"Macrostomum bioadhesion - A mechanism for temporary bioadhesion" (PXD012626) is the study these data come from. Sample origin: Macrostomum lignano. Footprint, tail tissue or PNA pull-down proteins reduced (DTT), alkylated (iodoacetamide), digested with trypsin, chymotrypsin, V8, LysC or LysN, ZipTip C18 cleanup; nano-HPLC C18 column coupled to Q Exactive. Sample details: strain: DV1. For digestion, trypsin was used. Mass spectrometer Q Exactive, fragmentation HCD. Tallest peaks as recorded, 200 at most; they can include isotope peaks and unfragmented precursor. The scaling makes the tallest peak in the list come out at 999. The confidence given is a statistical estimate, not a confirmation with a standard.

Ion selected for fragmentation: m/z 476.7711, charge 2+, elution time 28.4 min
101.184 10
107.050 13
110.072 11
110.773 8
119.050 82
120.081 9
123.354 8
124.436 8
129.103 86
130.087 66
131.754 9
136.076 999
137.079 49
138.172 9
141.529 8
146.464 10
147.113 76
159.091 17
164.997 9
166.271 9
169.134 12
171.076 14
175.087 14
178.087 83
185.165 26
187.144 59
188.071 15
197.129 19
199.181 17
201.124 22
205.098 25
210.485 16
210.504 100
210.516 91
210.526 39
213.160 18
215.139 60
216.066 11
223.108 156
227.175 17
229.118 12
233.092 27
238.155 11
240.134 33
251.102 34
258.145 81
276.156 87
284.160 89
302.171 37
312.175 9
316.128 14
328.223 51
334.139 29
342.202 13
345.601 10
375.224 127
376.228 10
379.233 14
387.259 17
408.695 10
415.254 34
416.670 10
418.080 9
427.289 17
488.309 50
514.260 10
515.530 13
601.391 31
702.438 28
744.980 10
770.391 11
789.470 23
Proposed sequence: YSTLIVEK
Probability correct: 99%
Formula: C44H73N9O14
Share of listed intensity explained: 75%
Backbone bonds with an ion: 7 of 7
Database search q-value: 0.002
Specificity: one end was not made by the enzyme
Residues the ladder does not order: none
Interpreted peaks:
mz,ion
136.08,imm(Y)
223.11,a2
375.22,y3
284.16,internal STL-H2O
276.16,y2
129.10,y1-H2O
258.15,y2-H2O
147.11,y1
130.09,y1-NH3
215.14,internal TL
187.14,internal TL-CO
328.22,internal TLI
488.31,y4
137.08,imm(Y) 13C
302.17,internal STL
251.10,b2
415.25,internal STLI
601.39,y5
334.14,b3-H2O
702.44,y6
233.09,b2-H2O
185.17,internal IV-CO
789.47,y7
201.12,internal VE-CO
197.13,internal TL-H2O
213.16,internal IV
199.18,internal LI-CO
227.18,internal LI
427.29,internal TLIV
342.20,internal IVE
229.12,internal VE
376.23,y3 13C